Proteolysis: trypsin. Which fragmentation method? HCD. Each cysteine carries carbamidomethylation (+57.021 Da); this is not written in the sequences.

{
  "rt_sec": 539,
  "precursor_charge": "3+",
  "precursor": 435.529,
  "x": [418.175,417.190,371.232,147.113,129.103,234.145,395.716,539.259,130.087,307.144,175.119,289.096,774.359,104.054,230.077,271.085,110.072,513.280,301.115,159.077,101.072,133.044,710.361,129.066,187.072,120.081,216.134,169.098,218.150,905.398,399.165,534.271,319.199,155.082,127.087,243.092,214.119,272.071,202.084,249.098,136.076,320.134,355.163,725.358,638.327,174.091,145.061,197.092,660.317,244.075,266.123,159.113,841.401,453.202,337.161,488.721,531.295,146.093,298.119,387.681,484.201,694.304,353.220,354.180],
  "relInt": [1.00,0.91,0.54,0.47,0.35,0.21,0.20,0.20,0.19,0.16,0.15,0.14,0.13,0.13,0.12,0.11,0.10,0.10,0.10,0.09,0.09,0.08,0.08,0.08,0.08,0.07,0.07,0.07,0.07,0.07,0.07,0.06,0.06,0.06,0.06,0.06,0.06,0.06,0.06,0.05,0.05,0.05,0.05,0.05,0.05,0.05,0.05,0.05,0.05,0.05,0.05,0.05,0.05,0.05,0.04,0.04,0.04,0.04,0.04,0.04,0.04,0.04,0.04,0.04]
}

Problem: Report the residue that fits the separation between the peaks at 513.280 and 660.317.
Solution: Gap of 147.037 observed, consistent with residue mass 147.035 for methionine (M) with oxidation.

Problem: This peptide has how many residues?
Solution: The peptide has 12 residues.

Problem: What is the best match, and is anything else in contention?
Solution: VNDAMNM[Oxidation]GHTAK [almost certain, 99%]

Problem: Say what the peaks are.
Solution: 104.054 is immonium M, 110.072 is immonium H, 129.103 is y1-18, 130.087 is y1-17, 147.113 is y1, 197.092 is b2-17, 214.119 is b2, 218.150 is y2, 301.115 is internal NDA, 319.199 is y3, 387.681 is y7^2+, 453.202 is y8^2+, 488.721 is y9^2+, 513.280 is y5, 660.317 is y6, 710.361 is y7-64, 774.359 is y7, 841.401 is y8-64, 905.398 is y8

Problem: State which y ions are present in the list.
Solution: y1, y2, y3, y5, y6, y7, y8 and y9.

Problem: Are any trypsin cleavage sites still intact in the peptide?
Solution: None were missed.

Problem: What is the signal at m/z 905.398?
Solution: Identity of m/z 905.398: y8 - the last 8 residues (MNMGHTAK), charge 1+.